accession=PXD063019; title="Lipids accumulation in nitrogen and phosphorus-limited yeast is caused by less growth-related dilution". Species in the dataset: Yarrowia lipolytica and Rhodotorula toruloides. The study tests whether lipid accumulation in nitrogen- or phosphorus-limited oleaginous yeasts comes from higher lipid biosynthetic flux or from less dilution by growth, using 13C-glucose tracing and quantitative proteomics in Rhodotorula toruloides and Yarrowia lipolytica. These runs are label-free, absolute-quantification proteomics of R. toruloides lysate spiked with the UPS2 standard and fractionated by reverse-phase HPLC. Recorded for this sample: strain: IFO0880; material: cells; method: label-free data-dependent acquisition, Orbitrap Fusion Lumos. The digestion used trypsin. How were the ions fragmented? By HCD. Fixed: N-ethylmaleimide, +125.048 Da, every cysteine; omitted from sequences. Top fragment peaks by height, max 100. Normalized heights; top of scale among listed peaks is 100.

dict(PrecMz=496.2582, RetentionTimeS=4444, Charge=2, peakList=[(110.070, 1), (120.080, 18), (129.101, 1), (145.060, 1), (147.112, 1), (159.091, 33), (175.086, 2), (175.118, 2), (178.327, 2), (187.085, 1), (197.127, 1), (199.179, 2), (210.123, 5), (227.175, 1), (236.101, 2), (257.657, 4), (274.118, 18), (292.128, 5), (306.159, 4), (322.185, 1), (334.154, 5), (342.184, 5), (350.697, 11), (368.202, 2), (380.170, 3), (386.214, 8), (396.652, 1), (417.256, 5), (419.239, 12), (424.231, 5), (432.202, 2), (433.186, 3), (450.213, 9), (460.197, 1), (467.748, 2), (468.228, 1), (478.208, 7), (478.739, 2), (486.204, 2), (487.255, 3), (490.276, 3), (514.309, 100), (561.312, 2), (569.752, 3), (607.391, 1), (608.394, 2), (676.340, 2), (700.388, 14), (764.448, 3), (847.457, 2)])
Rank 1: GSFWPGGRK, probability 0.99
Formula: C46H66N14O11
Calculated mass: 990.5035 Da
Matched intensity: 79%
Cleavages seen: 6 of 8
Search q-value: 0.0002
Neutral mass: 990.502 Da
Order not shown by the fragments: G6-R8
Marked peaks:
F immonium	120.08
y1-H2O	129.10
b2	145.06
y1	147.11
W immonium	159.09
y5²⁺	257.66
b3-H2O	274.12
b3	292.13
int. FW-CO	306.16
int. FW	334.15
y6-NH3²⁺	342.18
y6²⁺	350.70
int. PGGR	368.20
y4	417.26
y7²⁺	424.23
a4	450.21
b4-H2O	460.20
y8²⁺	467.75
b4	478.21
p-H2O²⁺	487.26
y5	514.31
y6	700.39
y7	847.46